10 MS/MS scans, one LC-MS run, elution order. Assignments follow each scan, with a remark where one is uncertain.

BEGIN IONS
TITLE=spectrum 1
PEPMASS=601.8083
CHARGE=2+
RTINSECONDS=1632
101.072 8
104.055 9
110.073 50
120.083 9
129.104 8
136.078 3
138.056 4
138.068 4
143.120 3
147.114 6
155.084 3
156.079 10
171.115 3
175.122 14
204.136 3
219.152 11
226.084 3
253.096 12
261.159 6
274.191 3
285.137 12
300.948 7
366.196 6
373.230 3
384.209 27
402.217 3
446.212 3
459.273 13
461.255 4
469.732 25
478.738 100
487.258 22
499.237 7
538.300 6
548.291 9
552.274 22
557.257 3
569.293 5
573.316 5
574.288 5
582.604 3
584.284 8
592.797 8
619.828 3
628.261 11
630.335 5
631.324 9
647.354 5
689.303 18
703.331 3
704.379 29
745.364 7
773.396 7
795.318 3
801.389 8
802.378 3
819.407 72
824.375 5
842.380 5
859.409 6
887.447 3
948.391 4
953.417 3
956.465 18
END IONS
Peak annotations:
- 110.07: immonium H
- 120.08: immonium F
- 175.12: y1+
- 219.15: a2+
- 253.10: HN(deam) internal
- 285.14: FH internal
- 366.20: b3-H2O+
- 384.21: b3+
- 461.26: y4+
- 469.73: y9-H2O++
- 478.74: y9++
- 499.24: b4+
- 548.29: y5+
- 552.27: y10++
- 592.80: precursor-H2O++
- 630.34: y6-NH3+
- 647.35: y6+
- 704.38: y7+
- 802.38: y8-NH3+
- 819.41: y8+
- 956.47: y9+
Best match: VFHN(deam)GVSTANR
Posterior probability: 0.99
Elemental formula: C51H79N17O17
Backbone bonds with an ion: 8 of 10

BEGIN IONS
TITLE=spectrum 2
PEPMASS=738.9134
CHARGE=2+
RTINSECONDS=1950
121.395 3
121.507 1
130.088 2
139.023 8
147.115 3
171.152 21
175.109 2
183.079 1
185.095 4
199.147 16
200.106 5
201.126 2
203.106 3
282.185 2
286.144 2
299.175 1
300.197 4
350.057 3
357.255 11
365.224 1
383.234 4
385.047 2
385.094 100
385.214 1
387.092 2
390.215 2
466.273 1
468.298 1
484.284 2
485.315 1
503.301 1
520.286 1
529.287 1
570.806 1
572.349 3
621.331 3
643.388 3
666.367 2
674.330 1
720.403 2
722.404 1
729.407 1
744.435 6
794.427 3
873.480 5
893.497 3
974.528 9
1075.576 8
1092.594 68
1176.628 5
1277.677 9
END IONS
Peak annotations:
- 130.09: y1-NH3+
- 147.12: y1+
- 171.15: a2+
- 199.15: b2+
- 282.19: b3-H2O+
- 300.20: b3+
- 357.26: y3+
- 383.23: b4-H2O+
- 484.28: b5-H2O+
- 485.32: y4+
- 529.29: y10-H2O++
- 572.35: y5+
- 643.39: y6+
- 729.41: precursor-H2O++
- 744.44: y7+
- 873.48: y8+
- 974.53: y9+
- 1075.58: y10+
- 1176.63: y11+
- 1277.68: y12+
Best match: VVTTTTETASQPLK at M+1
Posterior probability: 0.99
Elemental formula: C63H110N16O24
Backbone bonds with an ion: 11 of 13

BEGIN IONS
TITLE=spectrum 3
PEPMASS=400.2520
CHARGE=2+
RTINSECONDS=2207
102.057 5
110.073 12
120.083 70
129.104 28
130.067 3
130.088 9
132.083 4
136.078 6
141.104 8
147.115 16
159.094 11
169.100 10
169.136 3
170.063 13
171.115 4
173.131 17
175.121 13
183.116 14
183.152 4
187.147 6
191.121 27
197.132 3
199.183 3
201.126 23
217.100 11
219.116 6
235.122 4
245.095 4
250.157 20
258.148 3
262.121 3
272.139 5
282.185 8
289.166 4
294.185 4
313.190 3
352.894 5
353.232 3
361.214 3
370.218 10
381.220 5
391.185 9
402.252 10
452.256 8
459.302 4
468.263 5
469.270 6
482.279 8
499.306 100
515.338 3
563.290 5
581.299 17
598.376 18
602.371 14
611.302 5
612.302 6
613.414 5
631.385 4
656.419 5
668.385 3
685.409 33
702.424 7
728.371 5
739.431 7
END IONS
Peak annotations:
- 173.13: a2+
- 175.12: y1+
- 183.12: b2-H2O+
- 201.13: b2+
- 250.16: y4++
- 272.14: y2-NH3+
- 282.19: b3-H2O+
- 289.17: y2+
- 402.25: y3+
- 482.28: y4-NH3+
- 499.31: y4+
- 598.38: y5+
- 668.39: y6-NH3+
- 685.41: y6+
Best match: ISVPINR at M+1
Posterior probability: 0.99
Elemental formula: C35H63N11O10
Backbone bonds with an ion: 6 of 6

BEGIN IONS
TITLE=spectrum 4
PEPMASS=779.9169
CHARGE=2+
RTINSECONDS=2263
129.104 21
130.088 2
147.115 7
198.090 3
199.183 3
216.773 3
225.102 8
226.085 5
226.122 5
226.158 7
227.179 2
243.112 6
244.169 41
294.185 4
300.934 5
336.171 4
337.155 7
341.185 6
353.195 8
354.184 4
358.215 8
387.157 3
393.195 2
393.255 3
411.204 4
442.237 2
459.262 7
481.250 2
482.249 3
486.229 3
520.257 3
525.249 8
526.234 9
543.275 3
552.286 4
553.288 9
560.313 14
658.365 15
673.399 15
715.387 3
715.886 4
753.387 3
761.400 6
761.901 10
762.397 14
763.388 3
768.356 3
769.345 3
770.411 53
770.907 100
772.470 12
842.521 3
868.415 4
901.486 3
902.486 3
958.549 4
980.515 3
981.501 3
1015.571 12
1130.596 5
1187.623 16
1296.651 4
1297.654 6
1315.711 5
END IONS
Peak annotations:
- 129.10: y1-H2O+
- 130.09: y1-NH3+
- 147.12: y1+
- 225.10: b2-H2O+
- 226.09: b2-NH3+
- 226.16: y2-H2O+
- 243.11: b2+
- 244.17: y2+
- 341.19: y3-NH3+
- 353.20: b3-H2O+
- 354.18: b3-NH3+
- 358.22: y3+
- 411.20: b4-NH3+
- 442.24: y4-NH3+
- 459.26: y4+
- 525.25: b5-H2O+
- 526.23: b5-NH3+
- 560.31: y5+
- 658.37: y12++
- 673.40: y6+
- 715.39: y13++
- 715.89: y13++ M+1
- 768.36: b7-H2O+
- 769.35: b7-NH3+
- 770.41: precursor-H2O++
- 770.91: precursor-NH3++
- 772.47: y7+
- 868.42: b8-NH3+
- 958.55: y8+
- 980.52: b9-H2O+
- 981.50: b9-NH3+
- 1015.57: y9+
- 1130.60: y10+
- 1187.62: y11+
- 1296.65: b12-H2O+
- 1297.65: b12-H2O+ M+1
- 1315.71: y12+
Best match: QNKGDGWVLTTNPK at M+1
Posterior probability: 0.99
Elemental formula: C68H108N20O22
Backbone bonds with an ion: 13 of 13

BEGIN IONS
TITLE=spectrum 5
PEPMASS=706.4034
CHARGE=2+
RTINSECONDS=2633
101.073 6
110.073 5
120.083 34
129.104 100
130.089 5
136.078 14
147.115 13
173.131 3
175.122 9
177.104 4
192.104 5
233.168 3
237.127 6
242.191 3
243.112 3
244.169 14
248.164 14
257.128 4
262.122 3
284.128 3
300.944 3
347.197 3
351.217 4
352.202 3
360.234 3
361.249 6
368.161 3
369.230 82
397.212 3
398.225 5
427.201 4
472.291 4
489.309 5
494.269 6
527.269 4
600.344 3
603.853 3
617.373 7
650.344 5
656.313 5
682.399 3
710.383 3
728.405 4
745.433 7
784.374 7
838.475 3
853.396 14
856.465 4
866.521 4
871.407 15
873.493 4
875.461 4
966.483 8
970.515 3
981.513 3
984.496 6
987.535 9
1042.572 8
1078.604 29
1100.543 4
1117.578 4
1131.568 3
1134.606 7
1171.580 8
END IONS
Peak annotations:
- 120.08: immonium F
- 175.12: y1+
- 177.10: a2+
- 284.13: PDA internal
- 351.22: y3-H2O+
- 352.20: y3-NH3+
- 369.23: y3+
- 397.21: PDAL internal
- 527.27: b5-H2O+
- 603.85: y11++
- 682.40: y6+
- 866.52: y8+
- 1042.57: b10+
- 1078.60: y10+
Best match: GFKPDALVVDPPR at M+1
Posterior probability: 0.99
Elemental formula: C65H103N17O18
Backbone bonds with an ion: 6 of 12

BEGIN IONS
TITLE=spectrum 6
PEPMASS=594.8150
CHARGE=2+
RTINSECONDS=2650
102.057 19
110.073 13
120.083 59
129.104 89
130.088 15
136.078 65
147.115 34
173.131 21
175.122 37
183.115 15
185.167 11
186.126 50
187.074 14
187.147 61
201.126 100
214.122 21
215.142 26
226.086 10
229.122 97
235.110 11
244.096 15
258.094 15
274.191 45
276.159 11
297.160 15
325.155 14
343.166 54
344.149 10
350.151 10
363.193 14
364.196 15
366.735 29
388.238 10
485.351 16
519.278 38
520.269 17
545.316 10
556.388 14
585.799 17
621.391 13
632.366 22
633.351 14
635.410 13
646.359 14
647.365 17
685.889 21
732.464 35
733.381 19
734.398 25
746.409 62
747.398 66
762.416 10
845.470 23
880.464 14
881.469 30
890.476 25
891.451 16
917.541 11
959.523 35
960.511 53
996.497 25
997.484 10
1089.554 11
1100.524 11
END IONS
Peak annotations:
- 102.06: immonium E
- 175.12: y1+
- 201.13: a2+
- 229.12: b2+
- 274.19: y2+
- 344.15: b3+
- 388.24: y3+
- 519.28: y4+
- 632.37: y5+
- 746.41: y6+
- 845.47: y7+
- 960.51: y8+
- 996.50: b9-H2O+
- 997.48: b9-NH3+
- 1089.55: y9+
Best match: VEN(deam)VNIMNVR
Posterior probability: 0.80
Competing matches: VENVN(deam)IMNVR [0.15]
The peaks do not settle the modification site.

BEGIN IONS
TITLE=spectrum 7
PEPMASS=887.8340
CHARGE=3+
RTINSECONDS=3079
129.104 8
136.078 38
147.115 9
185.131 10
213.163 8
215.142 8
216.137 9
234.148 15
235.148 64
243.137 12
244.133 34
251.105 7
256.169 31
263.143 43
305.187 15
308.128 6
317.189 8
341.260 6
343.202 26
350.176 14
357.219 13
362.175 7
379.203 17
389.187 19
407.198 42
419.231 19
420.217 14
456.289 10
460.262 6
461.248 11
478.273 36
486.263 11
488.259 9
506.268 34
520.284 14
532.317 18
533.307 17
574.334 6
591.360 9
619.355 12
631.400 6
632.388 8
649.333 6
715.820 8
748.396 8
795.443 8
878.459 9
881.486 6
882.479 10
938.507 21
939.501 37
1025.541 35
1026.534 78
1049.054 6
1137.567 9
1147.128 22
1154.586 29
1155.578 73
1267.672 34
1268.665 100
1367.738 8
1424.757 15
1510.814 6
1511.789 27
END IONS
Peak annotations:
- 129.10: y1-H2O+
- 147.12: y1+
- 185.13: b2+
- 256.17: b3+
- 341.26: y3-H2O+
- 456.29: y4-NH3+
- 574.33: b12++
- 1049.05: y19++
- 1147.13: y21++
Best match: IAALPVGANDKPN(deam)EEVTVQQINVIK
Posterior probability: 0.10
Competing matches: IAALPVGANDKPNEEVTVQQIN(deam)VIK [0.10]; IAALPVGAN(deam)DKPNEEVTVQQINVIK [0.05]
The peaks do not settle the modification site.

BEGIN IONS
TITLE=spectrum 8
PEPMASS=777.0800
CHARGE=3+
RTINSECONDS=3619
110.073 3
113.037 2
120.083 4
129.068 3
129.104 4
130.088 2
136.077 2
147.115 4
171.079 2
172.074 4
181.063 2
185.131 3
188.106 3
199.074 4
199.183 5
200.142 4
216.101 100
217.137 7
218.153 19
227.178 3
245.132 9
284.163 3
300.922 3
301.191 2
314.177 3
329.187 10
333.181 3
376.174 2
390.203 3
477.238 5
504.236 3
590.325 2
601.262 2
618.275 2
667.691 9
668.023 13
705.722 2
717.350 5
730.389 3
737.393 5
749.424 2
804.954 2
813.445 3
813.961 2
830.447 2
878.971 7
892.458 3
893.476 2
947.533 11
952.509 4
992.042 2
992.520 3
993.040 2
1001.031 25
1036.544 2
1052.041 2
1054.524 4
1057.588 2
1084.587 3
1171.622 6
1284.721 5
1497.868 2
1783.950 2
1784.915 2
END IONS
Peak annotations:
- 110.07: immonium H
- 120.08: immonium F
- 129.10: y1-H2O+
- 130.09: y1-NH3+
- 147.12: y1+
- 188.11: a2+
- 199.07: b2-NH3+
- 200.14: y2-H2O+
- 216.10: b2+
- 217.14: PF-CO internal
- 218.15: y2+
- 245.13: PF internal
- 301.19: a3+
- 329.19: b3+
- 333.18: y3+
- 376.17: PFM internal
- 390.20: y4+
- 477.24: y5+
- 504.24: PFMQ internal
- 590.33: y6+
- 618.28: PFMQN internal
- 667.69: y18+++
- 668.02: y18+++ M+1
- 717.35: PFMQNV internal
- 737.39: y7+
- 749.42: y14++
- 813.45: y15++
- 878.97: y16++
- 947.53: y9+
- 952.51: y17++
- 992.52: y18-NH3++
- 1001.03: y18++
- 1084.59: y10+
- 1171.62: y11+
- 1284.72: y12+
Best match: TNIPFMQNVISHPIFLSGN(deam)AK
Posterior probability: 0.99
Elemental formula: C106H165N27O30S
Backbone bonds with an ion: 17 of 20

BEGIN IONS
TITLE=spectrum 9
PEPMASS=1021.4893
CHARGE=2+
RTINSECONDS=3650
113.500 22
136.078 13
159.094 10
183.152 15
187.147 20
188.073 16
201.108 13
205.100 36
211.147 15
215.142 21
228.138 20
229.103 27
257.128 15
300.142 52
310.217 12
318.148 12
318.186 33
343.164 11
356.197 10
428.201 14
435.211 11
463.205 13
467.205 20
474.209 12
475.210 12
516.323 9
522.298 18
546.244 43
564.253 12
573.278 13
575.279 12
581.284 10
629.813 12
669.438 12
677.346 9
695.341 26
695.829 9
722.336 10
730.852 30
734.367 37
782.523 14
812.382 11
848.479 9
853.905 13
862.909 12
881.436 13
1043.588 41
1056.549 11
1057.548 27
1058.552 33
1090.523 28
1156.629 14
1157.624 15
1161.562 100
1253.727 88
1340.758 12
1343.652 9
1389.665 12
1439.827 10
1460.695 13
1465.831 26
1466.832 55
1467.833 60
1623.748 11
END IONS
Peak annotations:
- 136.08: immonium Y
- 159.09: immonium W
- 205.10: y1+
- 300.14: APM internal
- 318.19: y2+
- 428.20: PMGAA internal
- 463.21: PMAY internal
- 467.21: b5+
- 546.24: b6-H2O+
- 564.25: PMAYT internal
- 581.28: b13++
- 629.81: b14++
- 677.35: PMAYTL internal
- 722.34: b16-NH3++
- 730.85: b16++
- 734.37: b8+
- 812.38: b17++
- 853.91: b18-H2O++
- 862.91: b18++
- 881.44: y7+
- 1090.52: b12+
- 1161.56: b13+
- 1389.67: b15+
- 1460.70: b16+
- 1623.75: b17+
Best match: ANSGHPGLPMGAAPMAYTLW
Posterior probability: 0.90
Elemental formula: C92H136N24O25S2
Backbone bonds with an ion: 10 of 19
Specificity: one end was not made by the enzyme

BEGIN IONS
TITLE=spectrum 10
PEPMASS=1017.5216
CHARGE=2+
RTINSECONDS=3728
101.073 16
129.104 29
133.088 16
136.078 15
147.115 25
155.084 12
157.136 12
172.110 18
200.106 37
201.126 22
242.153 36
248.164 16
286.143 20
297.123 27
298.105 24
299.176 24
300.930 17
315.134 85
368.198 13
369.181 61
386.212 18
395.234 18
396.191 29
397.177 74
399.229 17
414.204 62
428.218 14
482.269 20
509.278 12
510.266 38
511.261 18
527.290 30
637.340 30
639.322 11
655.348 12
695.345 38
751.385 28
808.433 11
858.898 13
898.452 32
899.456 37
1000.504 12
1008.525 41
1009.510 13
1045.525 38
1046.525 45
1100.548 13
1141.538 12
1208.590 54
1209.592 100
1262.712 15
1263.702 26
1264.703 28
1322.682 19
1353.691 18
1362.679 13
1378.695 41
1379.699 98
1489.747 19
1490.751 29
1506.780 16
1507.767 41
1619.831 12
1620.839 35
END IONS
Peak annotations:
- 101.07: a1+
- 129.10: y1-H2O+
- 136.08: immonium Y
- 147.12: y1+
- 172.11: a2+
- 200.11: b2+
- 242.15: LQ internal
- 248.16: y2+
- 286.14: ADV internal
- 297.12: b3-H2O+
- 298.11: b3-NH3+
- 299.18: LQG internal
- 315.13: b3+
- 395.23: y3+
- 396.19: b4-H2O+
- 397.18: b4-NH3+
- 399.23: ADVL internal
- 414.20: b4+
- 509.28: b5-H2O+
- 510.27: b5-NH3+
- 527.29: b5+
- 637.34: y5+
- 655.35: b6+
- 695.35: b7-NH3+
- 751.39: y6+
- 808.43: b8-NH3+
- 898.45: y7+
- 899.46: y7+ M+1
- 1045.53: y8+
- 1046.53: y8+ M+1
- 1208.59: y9+
- 1209.59: y9+ M+1
- 1378.70: y11+
- 1379.70: y11+ M+1
- 1619.83: y13+
- 1620.84: y13+ M+1
Best match: QADVLQGIYFFNNQFTK at M+1
Posterior probability: 0.95
Elemental formula: C95H137N23O27
Backbone bonds with an ion: 13 of 16

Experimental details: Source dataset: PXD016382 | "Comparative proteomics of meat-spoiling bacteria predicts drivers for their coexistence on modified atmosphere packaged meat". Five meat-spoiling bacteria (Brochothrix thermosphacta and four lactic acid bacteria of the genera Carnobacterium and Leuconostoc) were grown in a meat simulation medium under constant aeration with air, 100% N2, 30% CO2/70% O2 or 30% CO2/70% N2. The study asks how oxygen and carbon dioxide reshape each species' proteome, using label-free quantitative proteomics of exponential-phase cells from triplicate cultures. Recorded for this sample: material: bacterial cells; medium: meat simulation medium; time: exponential growth phase. The digest was prepared with trypsin. Which instrument and fragmentation? Q Exactive HF-X and HCD.